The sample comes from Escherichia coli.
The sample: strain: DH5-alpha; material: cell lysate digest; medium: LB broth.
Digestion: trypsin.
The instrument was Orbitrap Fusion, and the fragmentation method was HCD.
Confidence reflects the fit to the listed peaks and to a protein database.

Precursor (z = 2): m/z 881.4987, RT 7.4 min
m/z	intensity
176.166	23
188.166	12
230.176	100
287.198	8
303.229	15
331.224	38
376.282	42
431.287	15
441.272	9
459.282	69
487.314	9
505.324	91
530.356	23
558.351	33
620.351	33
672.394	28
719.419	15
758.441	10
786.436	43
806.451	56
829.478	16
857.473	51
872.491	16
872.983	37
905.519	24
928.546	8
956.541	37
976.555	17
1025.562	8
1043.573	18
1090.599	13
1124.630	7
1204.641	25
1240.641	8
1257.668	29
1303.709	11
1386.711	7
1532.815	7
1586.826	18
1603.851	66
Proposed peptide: [TMT6plex]-TQVNNAVSVDEK[TMT6plex] (prob. 0.99)
PTMs: a TMT 6/10/11-plex tag on the N-terminus and a TMT 6/10/11-plex tag on K12
Molecular formula: C69[13C]8H130N18[15N]2O26
Mass error: +8.7 ppm
Bonds covered: 11 of 11
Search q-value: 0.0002
Protein match: PTS system mannose-specific EIIAB component (manX, P69799)
Observed mass: 1760.983 Da
Fragment annotation: a1 (303.23) | b1 (331.22) | y1 (376.28) | a2 (431.29) | b2-H2O (441.27) | b2 (459.28) | y2-H2O (487.31) | y2 (505.32) | a3 (530.36) | b3 (558.35) | y3 (620.35) | b4 (672.39) | y4 (719.42) | a5 (758.44) | b5 (786.44) | y5 (806.45) | a6 (829.48) | b6 (857.47) | prec-H2O++ (872.49) | prec-NH3++ (872.98) | y6 (905.52) | a7 (928.55) | b7 (956.54) | y7 (976.56) | b8-H2O (1025.56) | b8 (1043.57) | y8 (1090.60) | b9-H2O (1124.63) | y9 (1204.64) | b10-NH3 (1240.64) | b10 (1257.67) | y10 (1303.71) | b11 (1386.71)